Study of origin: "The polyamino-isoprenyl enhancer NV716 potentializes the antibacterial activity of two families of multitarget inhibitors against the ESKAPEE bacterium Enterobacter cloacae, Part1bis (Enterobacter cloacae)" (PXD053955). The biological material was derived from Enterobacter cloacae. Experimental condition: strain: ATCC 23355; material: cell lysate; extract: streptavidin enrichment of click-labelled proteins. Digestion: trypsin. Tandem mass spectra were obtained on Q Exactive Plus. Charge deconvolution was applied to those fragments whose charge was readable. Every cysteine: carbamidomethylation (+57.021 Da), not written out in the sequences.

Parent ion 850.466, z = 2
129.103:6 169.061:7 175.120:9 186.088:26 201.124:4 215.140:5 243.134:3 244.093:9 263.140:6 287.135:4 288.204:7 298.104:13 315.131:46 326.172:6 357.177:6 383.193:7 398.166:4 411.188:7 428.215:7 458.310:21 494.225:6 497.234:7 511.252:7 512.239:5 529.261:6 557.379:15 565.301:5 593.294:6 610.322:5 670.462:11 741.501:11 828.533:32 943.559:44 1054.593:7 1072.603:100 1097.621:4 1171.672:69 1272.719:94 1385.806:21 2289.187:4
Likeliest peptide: ANELTVEDSAIVGIIR [firm]
Modifications: none
Calculated mass: 1698.9152 Da
Explained intensity: 91%
Cleavages seen: 13 of 15
Protein: Lon protease (lon, A0A7H8UKE8)
Protein positions: 518-533
Organism: Enterobacter cloacae
Observed mass: 1698.917 Da
Fragment assignments: 169.061 -> b2-NH3; 175.120 -> y1; 186.088 -> b2; 201.124 -> int(TV); 215.140 -> int(LT); 243.134 -> int(EL); 244.093 -> int(NE); 287.135 -> a3; 288.204 -> y2; 298.104 -> b3-NH3; 315.131 -> b3; 357.177 -> int(NEL); 411.188 -> b4-NH3; 428.215 -> b4; 458.310 -> y4; 511.252 -> b5-H2O; 512.239 -> b5-NH3; 529.261 -> b5; 557.379 -> y5; 610.322 -> b6-H2O; 670.462 -> y6; 741.501 -> y7; 828.533 -> y8; 943.559 -> y9; 1054.593 -> y10-H2O; 1072.603 -> y10; 1171.672 -> y11; 1272.719 -> y12; 1385.806 -> y13